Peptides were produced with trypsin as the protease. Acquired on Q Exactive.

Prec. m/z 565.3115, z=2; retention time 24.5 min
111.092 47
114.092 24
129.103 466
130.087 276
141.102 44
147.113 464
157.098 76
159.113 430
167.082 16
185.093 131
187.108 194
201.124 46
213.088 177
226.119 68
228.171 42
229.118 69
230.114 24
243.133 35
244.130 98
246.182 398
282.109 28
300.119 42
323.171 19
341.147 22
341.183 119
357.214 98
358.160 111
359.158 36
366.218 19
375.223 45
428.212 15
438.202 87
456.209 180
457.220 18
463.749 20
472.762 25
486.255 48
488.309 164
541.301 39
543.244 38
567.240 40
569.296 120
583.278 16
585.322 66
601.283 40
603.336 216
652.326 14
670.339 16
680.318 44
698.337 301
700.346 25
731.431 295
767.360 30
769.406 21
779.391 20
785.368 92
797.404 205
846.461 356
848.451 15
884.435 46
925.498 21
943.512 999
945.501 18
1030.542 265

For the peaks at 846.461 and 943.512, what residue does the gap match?
Observed difference: 97.051. Matching residue: proline (P). Residue mass: 97.053.

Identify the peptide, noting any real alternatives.
VSPDKDLEVK
Estimated confidence: 99%
Alternatives: none

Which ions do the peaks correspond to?
- y8, 943.512
- y1-18, 129.103
- y1, 147.113
- a2, 159.113
- y2, 246.182
- y7, 846.461
- int(PDKDLE), 698.337
- y6, 731.431
- y1-17, 130.087
- y9, 1030.542
- y5, 603.336
- b2, 187.108
- int(PDKD), 456.209
- int(PD), 213.088
- y4, 488.309
- int(SP), 185.093
- int(PDKDL), 569.296
- int(PDK), 341.183
- int(DLE), 358.160
- y3-18, 357.214
- int(DK), 244.130
- int(SP-28), 157.098
- int(DL), 229.118
- y5-18, 585.322
- int(KDLE), 486.255
- int(DL-28), 201.124
- b8, 884.435
- y3, 375.223
- y2-18, 228.171
- int(SPD), 300.119
- int(DKD), 359.158
- int(LE), 243.133
- int(SPD-18), 282.109
- y8-18, 925.498
- y8-17^2+, 463.749
- y6^2+, 366.218
- int(SP-18), 167.082
- int(SPDK), 428.212

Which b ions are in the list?
b2 and b8.